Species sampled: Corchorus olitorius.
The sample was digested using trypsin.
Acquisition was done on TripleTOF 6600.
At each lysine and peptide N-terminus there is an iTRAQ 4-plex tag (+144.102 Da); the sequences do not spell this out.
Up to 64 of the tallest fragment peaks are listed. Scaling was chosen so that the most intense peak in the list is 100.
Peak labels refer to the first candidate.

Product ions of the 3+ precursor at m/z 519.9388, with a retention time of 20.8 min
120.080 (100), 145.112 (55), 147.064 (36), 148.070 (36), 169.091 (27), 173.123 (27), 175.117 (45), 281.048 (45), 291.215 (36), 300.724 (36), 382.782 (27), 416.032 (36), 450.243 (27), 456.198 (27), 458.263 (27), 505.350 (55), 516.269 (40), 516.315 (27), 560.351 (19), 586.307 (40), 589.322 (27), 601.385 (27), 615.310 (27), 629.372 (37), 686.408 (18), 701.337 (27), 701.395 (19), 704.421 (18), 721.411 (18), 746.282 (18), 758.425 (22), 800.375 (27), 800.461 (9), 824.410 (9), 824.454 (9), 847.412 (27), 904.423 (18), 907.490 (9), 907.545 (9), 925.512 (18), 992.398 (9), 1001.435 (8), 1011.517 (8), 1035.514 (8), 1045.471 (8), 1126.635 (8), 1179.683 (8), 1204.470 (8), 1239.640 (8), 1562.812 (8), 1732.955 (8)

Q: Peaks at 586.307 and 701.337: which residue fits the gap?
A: That is a gap of 115.030, so it matches aspartate (D) (residue mass 115.027).

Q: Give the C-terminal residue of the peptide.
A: R (arginine).

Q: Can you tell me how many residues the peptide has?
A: Its length is 13 residues.

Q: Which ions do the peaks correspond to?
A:
145.112,cleaved tag
175.117,y1
458.263,y3
516.269,b4
586.307,y5
601.385,a5
629.372,b5
701.337,y6
758.425,b6
800.375,y7
1011.517,b9-H2O
1239.640,y11-H2O

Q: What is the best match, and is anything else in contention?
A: VGTNLEVDGAPWR
Confidence: confident, 99%
Could also be: none close

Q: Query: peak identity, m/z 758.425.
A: m/z 758.425 is identified as b6, representing the first 6 residues (VGTNLE), charge 1+.

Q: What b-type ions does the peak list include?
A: b4, b5 and b6.

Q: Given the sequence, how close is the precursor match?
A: From the calculated m/z, 519.9429, an error of -7.9 ppm follows.

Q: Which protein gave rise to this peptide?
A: Translation elongation factor P/YeiP, central (COLO4_06480, A0A1R3KMV7), residues 58 to 70.